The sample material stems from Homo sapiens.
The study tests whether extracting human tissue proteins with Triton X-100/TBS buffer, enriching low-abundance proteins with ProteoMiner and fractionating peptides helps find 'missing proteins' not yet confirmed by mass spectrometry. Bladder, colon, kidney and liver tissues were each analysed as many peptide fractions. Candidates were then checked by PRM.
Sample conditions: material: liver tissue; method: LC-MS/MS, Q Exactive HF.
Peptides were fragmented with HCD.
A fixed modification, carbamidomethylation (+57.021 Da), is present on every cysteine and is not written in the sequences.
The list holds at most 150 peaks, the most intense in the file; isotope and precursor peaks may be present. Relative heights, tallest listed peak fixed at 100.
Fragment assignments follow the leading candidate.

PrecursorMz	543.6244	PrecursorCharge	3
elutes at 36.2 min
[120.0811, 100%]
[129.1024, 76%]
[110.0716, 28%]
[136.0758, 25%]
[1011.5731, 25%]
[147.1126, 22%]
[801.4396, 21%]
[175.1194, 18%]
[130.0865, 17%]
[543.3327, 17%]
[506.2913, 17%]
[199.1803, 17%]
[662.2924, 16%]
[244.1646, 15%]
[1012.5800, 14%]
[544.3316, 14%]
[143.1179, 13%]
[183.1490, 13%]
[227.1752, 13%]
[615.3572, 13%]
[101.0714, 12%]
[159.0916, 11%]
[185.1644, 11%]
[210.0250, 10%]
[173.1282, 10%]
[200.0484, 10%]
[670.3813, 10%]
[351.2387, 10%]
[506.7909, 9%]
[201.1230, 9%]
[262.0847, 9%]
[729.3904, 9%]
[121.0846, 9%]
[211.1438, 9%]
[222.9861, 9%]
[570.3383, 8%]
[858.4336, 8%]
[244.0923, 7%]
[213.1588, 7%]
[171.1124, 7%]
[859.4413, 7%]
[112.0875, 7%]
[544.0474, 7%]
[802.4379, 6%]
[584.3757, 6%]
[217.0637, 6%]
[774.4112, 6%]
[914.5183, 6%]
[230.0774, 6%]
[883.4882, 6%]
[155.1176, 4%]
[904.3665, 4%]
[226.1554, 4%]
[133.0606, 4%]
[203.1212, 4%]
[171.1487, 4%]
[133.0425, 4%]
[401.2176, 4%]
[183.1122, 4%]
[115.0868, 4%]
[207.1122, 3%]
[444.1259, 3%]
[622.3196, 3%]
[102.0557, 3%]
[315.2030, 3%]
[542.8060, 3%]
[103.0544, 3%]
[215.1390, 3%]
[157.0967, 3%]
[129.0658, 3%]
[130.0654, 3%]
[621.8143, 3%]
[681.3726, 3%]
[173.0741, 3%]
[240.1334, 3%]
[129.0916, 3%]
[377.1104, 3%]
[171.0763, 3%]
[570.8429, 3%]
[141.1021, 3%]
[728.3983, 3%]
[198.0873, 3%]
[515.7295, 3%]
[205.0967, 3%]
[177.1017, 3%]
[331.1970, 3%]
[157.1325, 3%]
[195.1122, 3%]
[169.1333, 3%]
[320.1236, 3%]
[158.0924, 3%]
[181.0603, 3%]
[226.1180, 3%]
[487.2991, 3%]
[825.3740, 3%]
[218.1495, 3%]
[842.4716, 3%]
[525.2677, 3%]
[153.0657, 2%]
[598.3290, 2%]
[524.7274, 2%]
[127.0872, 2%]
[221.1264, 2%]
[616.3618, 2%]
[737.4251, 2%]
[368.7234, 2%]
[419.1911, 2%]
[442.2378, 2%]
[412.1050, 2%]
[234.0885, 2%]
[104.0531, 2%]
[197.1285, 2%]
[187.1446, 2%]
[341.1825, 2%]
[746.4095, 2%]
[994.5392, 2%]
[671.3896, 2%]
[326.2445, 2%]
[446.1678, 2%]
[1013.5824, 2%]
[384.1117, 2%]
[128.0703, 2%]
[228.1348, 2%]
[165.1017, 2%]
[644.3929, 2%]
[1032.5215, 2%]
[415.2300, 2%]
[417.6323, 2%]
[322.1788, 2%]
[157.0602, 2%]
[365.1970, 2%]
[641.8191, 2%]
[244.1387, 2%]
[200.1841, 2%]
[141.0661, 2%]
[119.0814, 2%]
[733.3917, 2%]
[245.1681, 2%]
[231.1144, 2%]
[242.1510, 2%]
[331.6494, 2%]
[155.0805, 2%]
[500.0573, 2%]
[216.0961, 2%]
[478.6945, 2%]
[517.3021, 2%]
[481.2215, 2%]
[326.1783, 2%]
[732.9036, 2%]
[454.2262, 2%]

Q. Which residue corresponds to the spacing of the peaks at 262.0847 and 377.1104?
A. Observed 115.0257, residue mass 115.0269, matched to aspartate (D).

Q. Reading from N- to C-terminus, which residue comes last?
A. Lysine (K).

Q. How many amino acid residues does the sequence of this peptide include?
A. Residue count: 13.

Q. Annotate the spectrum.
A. 101.0714 -> imm Q, 104.0531 -> imm M, 112.0875 -> imm R-NH3, 129.1024 -> y1-H2O, 130.0865 -> y1-NH3, 147.1126 -> y1, 157.0967 -> y3-H2O^2, 159.0916 -> imm W, 198.0873 -> b2-CH4SO, 234.0885 -> a2, 262.0847 -> b2, 331.1970 -> y3, 377.1104 -> b3, 401.2176 -> y6^2, 487.2991 -> y4, 506.2913 -> y8^2, 506.7909 -> y8^2 M+1, 570.3383 -> y9^2, 570.8429 -> y9^2 M+1, 598.3290 -> y5-NH3, 615.3572 -> y5, 616.3618 -> y5 M+1, 732.9036 -> y12-NH3^2, 801.4396 -> y6, 802.4379 -> y6 M+1, 914.5183 -> y7, 994.5392 -> y8-NH3, 1011.5731 -> y8, 1012.5800 -> y8 M+1, 1013.5824 -> y8 M+2

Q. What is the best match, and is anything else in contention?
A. M[Oxidation]NDIKPIWQRPSK [98%]